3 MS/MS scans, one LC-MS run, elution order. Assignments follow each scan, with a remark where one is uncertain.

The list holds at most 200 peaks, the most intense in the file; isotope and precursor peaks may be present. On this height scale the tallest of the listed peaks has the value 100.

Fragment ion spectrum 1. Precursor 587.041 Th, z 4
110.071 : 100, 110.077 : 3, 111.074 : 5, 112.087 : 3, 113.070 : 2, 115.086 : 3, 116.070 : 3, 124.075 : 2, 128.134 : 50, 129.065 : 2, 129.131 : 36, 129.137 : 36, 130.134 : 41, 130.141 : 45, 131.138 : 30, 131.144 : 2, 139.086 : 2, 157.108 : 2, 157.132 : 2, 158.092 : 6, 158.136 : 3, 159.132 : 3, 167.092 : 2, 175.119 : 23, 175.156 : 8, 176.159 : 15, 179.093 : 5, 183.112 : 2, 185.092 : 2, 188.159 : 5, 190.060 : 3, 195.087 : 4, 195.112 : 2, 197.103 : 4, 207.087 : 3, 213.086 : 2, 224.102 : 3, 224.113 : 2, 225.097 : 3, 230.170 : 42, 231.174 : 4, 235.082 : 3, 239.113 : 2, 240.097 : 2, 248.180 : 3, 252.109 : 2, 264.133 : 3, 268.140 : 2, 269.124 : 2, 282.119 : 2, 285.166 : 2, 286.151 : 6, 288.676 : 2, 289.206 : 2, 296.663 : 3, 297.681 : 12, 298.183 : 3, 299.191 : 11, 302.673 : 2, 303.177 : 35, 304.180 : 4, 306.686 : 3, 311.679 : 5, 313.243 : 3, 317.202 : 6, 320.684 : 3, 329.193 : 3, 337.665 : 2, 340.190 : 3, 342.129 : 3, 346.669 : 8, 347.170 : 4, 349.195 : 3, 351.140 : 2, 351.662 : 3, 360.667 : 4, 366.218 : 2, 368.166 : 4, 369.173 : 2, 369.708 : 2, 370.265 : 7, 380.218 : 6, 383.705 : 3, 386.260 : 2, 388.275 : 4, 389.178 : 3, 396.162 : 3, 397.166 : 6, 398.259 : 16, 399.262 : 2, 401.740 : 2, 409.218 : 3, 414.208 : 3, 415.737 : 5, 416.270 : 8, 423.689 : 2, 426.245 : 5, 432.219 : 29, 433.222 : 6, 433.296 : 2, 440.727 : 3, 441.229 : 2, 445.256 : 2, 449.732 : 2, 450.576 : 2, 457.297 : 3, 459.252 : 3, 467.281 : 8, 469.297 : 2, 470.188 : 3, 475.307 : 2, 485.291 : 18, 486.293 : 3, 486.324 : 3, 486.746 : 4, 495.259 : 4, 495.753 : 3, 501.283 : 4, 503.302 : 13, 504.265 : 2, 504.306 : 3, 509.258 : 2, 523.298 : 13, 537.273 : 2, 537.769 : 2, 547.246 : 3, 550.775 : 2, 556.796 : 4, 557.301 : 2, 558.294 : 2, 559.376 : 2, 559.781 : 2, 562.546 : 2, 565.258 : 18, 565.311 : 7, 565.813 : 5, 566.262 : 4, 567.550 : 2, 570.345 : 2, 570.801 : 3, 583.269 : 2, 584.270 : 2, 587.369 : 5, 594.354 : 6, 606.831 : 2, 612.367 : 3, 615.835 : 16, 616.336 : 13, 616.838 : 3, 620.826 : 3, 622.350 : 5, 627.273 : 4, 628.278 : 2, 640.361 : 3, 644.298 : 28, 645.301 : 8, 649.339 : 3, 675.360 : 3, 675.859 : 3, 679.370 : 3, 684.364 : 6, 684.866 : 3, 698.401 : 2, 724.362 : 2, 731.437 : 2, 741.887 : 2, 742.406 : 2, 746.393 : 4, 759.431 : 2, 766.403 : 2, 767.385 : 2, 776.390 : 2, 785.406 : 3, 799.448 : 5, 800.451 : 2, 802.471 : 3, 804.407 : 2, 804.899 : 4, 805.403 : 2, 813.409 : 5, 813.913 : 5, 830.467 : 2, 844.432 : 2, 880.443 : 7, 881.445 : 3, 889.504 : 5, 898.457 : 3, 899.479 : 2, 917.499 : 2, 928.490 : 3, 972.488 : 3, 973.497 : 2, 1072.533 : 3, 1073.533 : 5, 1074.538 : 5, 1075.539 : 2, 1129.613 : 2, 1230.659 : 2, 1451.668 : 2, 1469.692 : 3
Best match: (tmt)-S(ph)VSHGSNHTQK(tmt)PDEQR - 0.45 or (tmt)-SVS(ph)HGSNHTQK(tmt)PDEQR - 0.45
The site of the modification is ambiguous.
From protein: Protein PRRC2C (PRRC2C, Q9Y520)
Precursor neutral mass: 2344.135 Da
Marked peaks for the leading candidate: H immonium at 110.071 | reporter ion at 128.134 | reporter ion at 130.141 | intact tag at 230.170 | reporter ion at 130.134 | reporter ion at 129.131 | reporter ion at 129.137 | y2 at 303.177 | reporter ion at 131.138 | y3 at 432.219 | y5 at 644.298 | y1 at 175.119 | b3-H3PO4 at 485.291 | b3-H2O at 565.258 | y8²⁺ at 615.835 | b2-H3PO4 at 398.259 | y8²⁺ isotope at 616.336 | y5 isotope at 645.301 | b7-H3PO4 at 880.443 | y7²⁺ at 565.311 | y9²⁺ at 684.364 | y1-NH3 at 158.092 | b1 at 397.166 | y3 isotope at 433.222 | y2-NH3 at 286.151 | H immonium isotope at 111.074 | y12²⁺ at 813.409 | y12²⁺ isotope at 813.913 | b4-H3PO4 at 622.350 | internal-TQK(tmt) at 587.369 | y7²⁺ isotope at 565.813 | b4-H3PO4²⁺ at 311.679 | y6²⁺ at 501.283 | y7-NH3²⁺ at 556.796 | y12-NH3²⁺ at 804.899 | intact tag isotope at 231.174 | b3-H2O isotope at 566.262 | y2 isotope at 304.180 | internal-SH-CO at 197.103 | b4²⁺ at 360.667 | internal-HG at 195.087 | y5-NH3 at 627.273 | R-NH3 immonium at 112.087 | b7-H3PO4²⁺ at 440.727 | b4-H2O²⁺ at 351.662 | b3-H3PO4 isotope at 486.293 | b5-H3PO4²⁺ at 340.190 | y3-H2O at 414.208 | y4 at 547.246 | internal-PDEQ at 470.188 | b6-H3PO4²⁺ at 383.705 | y9-H2O²⁺ at 675.360 | y9²⁺ isotope at 684.866 | internal-SH at 225.097 | y8²⁺ 2nd isotope at 616.838 | internal-PDE at 342.129 | internal-SH-H2O at 207.087 | b5-H3PO4 at 679.370 | b5²⁺ at 389.178 | y9-H2O²⁺ isotope at 675.859 | internal-QK(tmt) at 486.324 | b7-H3PO4 isotope at 881.445 | internal-HGSN at 396.162 | b2-H3PO4 isotope at 399.262 | reporter ion at 131.144 | internal-HT at 239.113 | internal-NH at 252.109 | internal-PD at 213.086 | internal-QK(tmt)PD at 698.401 | y2-H2O at 285.166 | b6-H3PO4 at 766.403 | internal-PD-CO at 185.092 | internal-NH-CO at 224.113 | internal-K(tmt)PD at 570.345 | y12-NH3²⁺ isotope at 805.403 | b3 at 583.269 | b9-H3PO4²⁺ at 559.781 | parent-H3PO4⁴⁺ at 562.546 | internal-HG-CO at 167.092 | internal-SHG at 282.119 | b8-H3PO4²⁺ at 509.258 | y7 at 1129.613 | y12-H2O²⁺ at 804.407 | y7-NH3²⁺ isotope at 557.301 | y8 at 1230.659 | b6-H2O²⁺ at 423.689 | y11-NH3²⁺ at 776.390 | y5-NH3 isotope at 628.278 | y8-H2O²⁺ at 606.831 | y1-H2O at 157.108 | b7-H3PO4²⁺ isotope at 441.229

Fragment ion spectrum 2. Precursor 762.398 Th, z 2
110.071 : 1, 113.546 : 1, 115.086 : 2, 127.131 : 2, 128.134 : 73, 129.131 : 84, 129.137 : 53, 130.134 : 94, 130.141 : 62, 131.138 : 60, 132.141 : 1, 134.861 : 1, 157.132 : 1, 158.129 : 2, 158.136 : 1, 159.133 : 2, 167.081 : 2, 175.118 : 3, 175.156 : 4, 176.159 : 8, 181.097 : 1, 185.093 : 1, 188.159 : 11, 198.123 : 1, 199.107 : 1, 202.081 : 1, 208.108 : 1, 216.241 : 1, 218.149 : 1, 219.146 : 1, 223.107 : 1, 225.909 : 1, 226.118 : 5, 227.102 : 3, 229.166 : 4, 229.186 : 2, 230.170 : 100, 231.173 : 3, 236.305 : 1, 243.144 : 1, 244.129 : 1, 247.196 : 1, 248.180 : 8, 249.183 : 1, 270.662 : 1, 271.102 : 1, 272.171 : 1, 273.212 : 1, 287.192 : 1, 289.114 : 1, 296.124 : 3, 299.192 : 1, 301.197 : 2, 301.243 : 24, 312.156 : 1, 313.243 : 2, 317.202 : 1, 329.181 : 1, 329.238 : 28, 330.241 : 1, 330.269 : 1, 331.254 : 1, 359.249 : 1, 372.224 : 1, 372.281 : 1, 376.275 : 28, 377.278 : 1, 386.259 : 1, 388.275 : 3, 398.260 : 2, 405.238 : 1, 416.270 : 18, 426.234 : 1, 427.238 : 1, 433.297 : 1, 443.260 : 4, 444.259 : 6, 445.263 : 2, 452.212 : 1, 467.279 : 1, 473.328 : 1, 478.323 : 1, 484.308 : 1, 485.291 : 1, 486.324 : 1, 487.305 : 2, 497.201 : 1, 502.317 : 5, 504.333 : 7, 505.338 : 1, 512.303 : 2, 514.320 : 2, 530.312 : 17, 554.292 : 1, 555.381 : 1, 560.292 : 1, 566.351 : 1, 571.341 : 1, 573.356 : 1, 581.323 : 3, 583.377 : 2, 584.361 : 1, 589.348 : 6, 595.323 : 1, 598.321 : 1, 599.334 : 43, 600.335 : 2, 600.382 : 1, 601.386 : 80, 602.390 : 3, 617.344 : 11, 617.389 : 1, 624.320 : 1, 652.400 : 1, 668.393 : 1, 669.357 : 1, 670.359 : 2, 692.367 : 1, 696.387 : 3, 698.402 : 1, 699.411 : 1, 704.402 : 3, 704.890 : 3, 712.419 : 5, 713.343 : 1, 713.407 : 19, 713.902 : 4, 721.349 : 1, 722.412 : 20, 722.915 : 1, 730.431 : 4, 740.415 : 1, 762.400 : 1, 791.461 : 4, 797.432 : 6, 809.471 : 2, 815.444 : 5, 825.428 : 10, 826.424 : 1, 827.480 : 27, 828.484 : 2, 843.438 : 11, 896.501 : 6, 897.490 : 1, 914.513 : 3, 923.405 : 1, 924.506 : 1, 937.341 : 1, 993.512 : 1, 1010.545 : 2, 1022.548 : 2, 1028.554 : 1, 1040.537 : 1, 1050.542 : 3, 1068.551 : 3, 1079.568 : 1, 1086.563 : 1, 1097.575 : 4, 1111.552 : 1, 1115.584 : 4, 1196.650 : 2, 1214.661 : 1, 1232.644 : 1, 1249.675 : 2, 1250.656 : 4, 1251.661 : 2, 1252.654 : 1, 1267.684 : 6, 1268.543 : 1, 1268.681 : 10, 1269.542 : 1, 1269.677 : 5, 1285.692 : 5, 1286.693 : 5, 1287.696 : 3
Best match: (tmt)-VSNS(ph)PEPQK(tmt) - 0.99
Monoisotopic mass: 1522.7798 Da
Matched intensity: 77%
From protein: C-Jun-amino-terminal kinase-interacting protein 4 (SPAG9, O60271)
Precursor neutral mass: 1522.781 Da
Marked peaks: intact tag at 230.170 | reporter ion at 130.134 | reporter ion at 129.131 | y3 at 601.386 | reporter ion at 128.134 | reporter ion at 130.141 | reporter ion at 131.138 | reporter ion at 129.137 | b4-H3PO4 at 599.334 | y1 at 376.275 | b1 at 329.238 | y5 at 827.480 | a1 at 301.243 | parent-H3PO4²⁺ at 713.407 | b2 at 416.270 | b3 at 530.312 | b6-H3PO4 at 825.428 | y2 at 504.333 | y6-H3PO4 at 896.501 | a3 at 502.317 | internal-PQ at 226.118 | y4-H2O at 712.419 | y8-H3PO4 at 1097.575 | y4 at 730.431 | internal-PE at 227.102 | y3 isotope at 602.390 | b8-H3PO4 at 1050.542 | b5-H3PO4 at 696.387 | intact tag isotope at 231.173 | a2 at 388.275 | b3-H2O at 512.303 | y7-H3PO4 at 1010.545 | b2-H2O at 398.260 | y3-H2O at 583.377 | b4-H3PO4 isotope at 600.335 | y5 isotope at 828.484 | y2-NH3 at 487.305 | reporter ion at 127.131 | y5-H2O at 809.471 | b6 at 923.405 | y3-NH3 at 584.361 | b6-H3PO4 isotope at 826.424 | internal-PE-CO at 199.107 | y1 isotope at 377.278 | b1 isotope at 330.241 | parent²⁺ at 762.400 | internal-PQ-CO at 198.123 | internal-SN at 202.081 | reporter ion isotope at 132.141 | y2-H2O at 486.324 | y2 isotope at 505.338 | y5-H2O²⁺ at 405.238 | internal-PEPQ at 452.212 | y1-NH3 at 359.249

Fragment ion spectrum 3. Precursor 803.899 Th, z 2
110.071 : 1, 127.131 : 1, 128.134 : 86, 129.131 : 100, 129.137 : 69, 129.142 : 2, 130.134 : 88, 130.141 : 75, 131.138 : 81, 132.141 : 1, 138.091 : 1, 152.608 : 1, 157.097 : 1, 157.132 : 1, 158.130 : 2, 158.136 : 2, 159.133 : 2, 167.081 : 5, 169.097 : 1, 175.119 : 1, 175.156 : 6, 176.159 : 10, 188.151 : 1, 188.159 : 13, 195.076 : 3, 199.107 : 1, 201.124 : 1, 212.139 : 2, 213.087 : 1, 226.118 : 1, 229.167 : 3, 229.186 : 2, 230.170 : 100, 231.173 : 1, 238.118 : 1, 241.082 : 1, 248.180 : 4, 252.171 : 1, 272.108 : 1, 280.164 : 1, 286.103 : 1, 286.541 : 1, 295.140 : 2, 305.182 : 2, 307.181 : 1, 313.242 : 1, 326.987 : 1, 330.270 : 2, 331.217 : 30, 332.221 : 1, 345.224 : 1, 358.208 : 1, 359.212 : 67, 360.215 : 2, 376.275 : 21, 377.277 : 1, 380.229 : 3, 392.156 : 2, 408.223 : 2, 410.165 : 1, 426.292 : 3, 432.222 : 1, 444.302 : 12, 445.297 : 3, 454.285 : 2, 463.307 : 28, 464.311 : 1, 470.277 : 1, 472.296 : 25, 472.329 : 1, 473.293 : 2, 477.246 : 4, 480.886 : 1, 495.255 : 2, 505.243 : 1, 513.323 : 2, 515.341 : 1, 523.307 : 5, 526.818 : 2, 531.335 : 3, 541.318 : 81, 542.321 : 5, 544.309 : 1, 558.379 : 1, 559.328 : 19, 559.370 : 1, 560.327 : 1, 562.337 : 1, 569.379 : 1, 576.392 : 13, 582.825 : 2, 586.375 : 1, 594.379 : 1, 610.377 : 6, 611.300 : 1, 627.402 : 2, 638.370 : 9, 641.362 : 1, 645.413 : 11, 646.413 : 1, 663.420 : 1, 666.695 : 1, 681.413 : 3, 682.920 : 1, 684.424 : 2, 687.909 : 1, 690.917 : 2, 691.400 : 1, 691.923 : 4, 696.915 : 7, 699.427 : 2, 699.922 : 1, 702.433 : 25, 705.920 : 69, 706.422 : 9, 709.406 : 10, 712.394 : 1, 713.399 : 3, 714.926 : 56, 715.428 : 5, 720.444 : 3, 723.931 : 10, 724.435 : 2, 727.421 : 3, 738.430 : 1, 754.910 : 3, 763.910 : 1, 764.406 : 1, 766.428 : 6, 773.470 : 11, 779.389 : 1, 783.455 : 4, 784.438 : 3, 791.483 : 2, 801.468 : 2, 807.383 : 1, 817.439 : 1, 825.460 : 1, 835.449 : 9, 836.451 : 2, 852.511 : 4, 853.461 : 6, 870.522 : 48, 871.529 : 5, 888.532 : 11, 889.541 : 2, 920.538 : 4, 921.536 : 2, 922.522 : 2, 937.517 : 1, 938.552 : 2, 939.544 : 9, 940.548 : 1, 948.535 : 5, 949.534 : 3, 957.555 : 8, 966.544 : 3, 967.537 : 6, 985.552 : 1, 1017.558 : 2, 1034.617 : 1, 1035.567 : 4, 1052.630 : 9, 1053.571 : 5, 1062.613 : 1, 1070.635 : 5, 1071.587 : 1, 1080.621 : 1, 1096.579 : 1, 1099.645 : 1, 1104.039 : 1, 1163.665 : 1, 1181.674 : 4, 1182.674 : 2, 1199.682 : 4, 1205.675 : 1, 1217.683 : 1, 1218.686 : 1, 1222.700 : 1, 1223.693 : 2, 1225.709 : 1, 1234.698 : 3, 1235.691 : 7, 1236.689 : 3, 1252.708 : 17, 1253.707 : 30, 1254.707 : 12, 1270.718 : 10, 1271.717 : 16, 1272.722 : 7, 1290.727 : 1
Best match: (tmt)-ELS(ph)PAGS(ph)ISK(tmt) - 0.95
Monoisotopic mass: 1605.7822 Da
Matched intensity: 64%
From protein: Poly(A)-specific ribonuclease PARN (PARN, O95453)
Precursor neutral mass: 1605.783 Da
Marked peaks: reporter ion at 129.131 | intact tag at 230.170 | reporter ion at 130.134 | reporter ion at 128.134 | b3-H3PO4 at 541.318 | reporter ion at 131.138 | reporter ion at 130.141 | reporter ion at 129.137 | b1 at 359.212 | y7-H3PO4 at 870.522 | a1 at 331.217 | y2 at 463.307 | b2 at 472.296 | y5-H3PO4 at 702.433 | y1 at 376.275 | y3 at 576.392 | a2 at 444.302 | y4-H3PO4 at 645.413 | y6-H3PO4 at 773.470 | b5-H3PO4 at 709.406 | b4-H3PO4 at 638.370 | b6-H3PO4 at 766.428 | b3-H3PO4 isotope at 542.321 | y7-H3PO4 isotope at 871.529 | parent-H3PO4²⁺ at 754.910 | y2-H2O at 445.297 | b1 isotope at 360.215 | reporter ion at 129.142 | b2-H2O at 454.285 | y4-H3PO4 isotope at 646.413 | y3-H2O at 558.379 | reporter ion isotope at 132.141 | y2 isotope at 464.311 | intact tag isotope at 231.173 | y3-NH3 at 559.370 | a3 at 611.300 | internal-IS at 201.124 | internal-PAG at 226.118 | a5 at 779.389 | b5 at 807.383 | a1 isotope at 332.221 | internal-PA at 169.097 | y1 isotope at 377.277 | reporter ion at 127.131

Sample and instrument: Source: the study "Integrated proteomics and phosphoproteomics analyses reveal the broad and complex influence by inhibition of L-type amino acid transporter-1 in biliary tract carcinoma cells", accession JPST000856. Sample organism: Homo sapiens. The sample: strain: KKU-213; material: biliary tract cancer cells; extract: IMAC phosphopeptide enrichment. Enzyme used for proteolysis: trypsin. Recorded on Q Exactive.